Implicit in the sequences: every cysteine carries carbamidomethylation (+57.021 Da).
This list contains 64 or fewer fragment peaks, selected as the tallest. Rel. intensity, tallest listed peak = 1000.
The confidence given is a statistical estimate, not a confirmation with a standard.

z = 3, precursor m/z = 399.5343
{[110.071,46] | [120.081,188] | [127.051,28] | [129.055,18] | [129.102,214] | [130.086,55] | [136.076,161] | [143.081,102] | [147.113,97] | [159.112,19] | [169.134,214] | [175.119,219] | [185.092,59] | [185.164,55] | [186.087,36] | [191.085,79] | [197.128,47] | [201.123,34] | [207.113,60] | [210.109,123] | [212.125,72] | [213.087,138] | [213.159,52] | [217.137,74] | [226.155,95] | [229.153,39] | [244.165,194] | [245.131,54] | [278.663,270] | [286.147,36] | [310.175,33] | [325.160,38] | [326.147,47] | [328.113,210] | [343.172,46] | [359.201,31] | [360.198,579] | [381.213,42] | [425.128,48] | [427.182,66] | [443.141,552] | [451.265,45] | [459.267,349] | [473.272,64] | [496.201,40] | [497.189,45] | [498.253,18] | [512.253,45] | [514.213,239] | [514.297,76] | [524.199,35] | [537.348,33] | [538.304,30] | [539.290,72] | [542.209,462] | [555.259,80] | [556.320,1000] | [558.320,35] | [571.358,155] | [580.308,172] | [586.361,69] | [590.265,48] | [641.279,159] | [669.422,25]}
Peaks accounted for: 175.119 y1, 360.198 y3, 459.267 y4, 556.320 y5, 278.663 y5++, 213.087 b2, 328.113 b3, 443.141 b4, 542.209 b5, 641.279 b6, 286.147 y2-NH3, 343.172 y3-NH3, 539.290 y5-NH3, 425.128 b4-H2O, 524.199 b5-H2O, 185.092 a2, 514.213 a5, 169.134 VP-CO internal, 186.087 GQ internal, 197.128 VP internal, 427.182 PDDV internal
Best candidate: DPDDVVPVGQR, almost certain
Modifications: none
Chemical formula: C50H81N15O19
Residues the ladder does not order: D1-P2, G9-Q10

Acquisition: Taxon: Homo sapiens. Enzyme: trypsin. These are HCD spectra.